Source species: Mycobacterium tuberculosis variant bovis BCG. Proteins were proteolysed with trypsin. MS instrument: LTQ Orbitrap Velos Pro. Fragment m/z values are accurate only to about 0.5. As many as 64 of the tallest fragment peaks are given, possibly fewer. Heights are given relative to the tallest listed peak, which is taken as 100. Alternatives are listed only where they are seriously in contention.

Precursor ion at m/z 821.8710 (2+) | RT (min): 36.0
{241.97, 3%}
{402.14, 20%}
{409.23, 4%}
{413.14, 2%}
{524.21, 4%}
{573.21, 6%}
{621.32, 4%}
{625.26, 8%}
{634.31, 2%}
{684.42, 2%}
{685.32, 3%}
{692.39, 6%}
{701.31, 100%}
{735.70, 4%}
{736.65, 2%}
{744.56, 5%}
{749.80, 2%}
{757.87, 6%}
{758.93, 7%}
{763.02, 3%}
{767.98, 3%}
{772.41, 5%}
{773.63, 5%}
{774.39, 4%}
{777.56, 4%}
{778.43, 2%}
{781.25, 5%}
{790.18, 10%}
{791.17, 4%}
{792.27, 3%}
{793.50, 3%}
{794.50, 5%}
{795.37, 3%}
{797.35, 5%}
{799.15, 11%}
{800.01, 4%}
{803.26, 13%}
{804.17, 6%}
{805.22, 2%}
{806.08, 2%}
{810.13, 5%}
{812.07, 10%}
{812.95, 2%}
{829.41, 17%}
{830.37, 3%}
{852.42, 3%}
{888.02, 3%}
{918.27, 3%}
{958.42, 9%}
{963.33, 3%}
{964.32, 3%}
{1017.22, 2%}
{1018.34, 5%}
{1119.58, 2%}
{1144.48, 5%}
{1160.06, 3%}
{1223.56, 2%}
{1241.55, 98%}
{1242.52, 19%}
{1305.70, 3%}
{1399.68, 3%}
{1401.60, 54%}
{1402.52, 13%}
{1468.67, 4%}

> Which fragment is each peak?
y3 (409.23); y4 (524.21); y5 (625.26); y6 (772.41); y7 (829.41); y8 (958.42); y9 (1144.48); y10 (1241.55); y10(2+) (621.32); y11 (1401.60); y11(2+) (701.31); y12(2+) (757.87); b3 (402.14); b5 (685.32); b8 (1018.34); b9 (1119.58); b12 (1468.67); y10-H2O (1223.56); y7 isotope (830.37); y10 isotope (1242.52); y11 isotope (1402.52)

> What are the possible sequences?
(cam)-AIC(cam)PWEGFTDAYR
Est. probability: 85%

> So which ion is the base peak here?
The peak at m/z 701.31 comes from y11(2+), that is, the last 11 residues (CPWEGFTDAYR), charge 2+.

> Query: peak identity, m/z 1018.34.
The m/z 1018.34 peak is b8, meaning the first 8 residues (AICPWEGF), charge 1+.